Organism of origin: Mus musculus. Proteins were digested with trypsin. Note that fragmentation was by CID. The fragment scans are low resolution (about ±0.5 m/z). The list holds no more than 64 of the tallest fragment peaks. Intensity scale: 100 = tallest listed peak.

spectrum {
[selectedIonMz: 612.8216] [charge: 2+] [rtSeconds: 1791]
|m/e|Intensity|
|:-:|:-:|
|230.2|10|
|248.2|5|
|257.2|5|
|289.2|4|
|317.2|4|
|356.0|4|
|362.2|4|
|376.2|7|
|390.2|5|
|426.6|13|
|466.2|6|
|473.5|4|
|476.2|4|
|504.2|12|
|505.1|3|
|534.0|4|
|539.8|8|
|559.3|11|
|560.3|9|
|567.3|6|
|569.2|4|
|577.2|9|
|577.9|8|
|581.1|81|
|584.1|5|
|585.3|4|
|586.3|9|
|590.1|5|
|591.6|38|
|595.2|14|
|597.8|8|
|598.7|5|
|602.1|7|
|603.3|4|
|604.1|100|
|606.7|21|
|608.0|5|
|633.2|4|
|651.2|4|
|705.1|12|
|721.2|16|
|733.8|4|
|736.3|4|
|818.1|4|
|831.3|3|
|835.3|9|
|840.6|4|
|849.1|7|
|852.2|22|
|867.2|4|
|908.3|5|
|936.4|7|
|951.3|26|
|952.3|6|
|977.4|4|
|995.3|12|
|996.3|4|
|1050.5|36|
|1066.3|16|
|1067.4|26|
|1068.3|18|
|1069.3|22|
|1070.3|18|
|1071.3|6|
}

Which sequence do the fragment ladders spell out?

Taking the precursor at m/z 612.8216 with its charge of 2+, we get a neutral mass of 1223.629 Da.

b ladder, read from the N-terminal end, beginning with a proton (1.007):
b1 390.2: +389.2 = C(+57.02) with the terminal +229.16
b2 504.2: +114.0 = N
b4 705.1: +200.9 = possibly N + S
b5 852.2: +147.1 = F
b6 951.3: +99.1 = V
b7 1050.5: +99.2 = V
How far from the last b ion to MH+ minus water? 156.1 = R

That gives (tmt)-C(cam)N[gap 200.9]FVVR; these steps do not settle the rest.

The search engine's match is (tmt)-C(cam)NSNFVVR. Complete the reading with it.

200.9 Da is SN, whose residues add up to 201.075.
Total: 1223.628 Da calculated, 1223.629 Da from the precursor.

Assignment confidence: high, 99%
Fragment ions:
y3-17: 356.0
a1: 362.2
b1: 390.2
a2: 476.2
b2: 504.2
b2 M+1: 505.1
precursor-18^2: 604.1
b4: 705.1
y6: 721.2
y7: 835.3
b5: 852.2
b6: 951.3
b6 M+1: 952.3
b7: 1050.5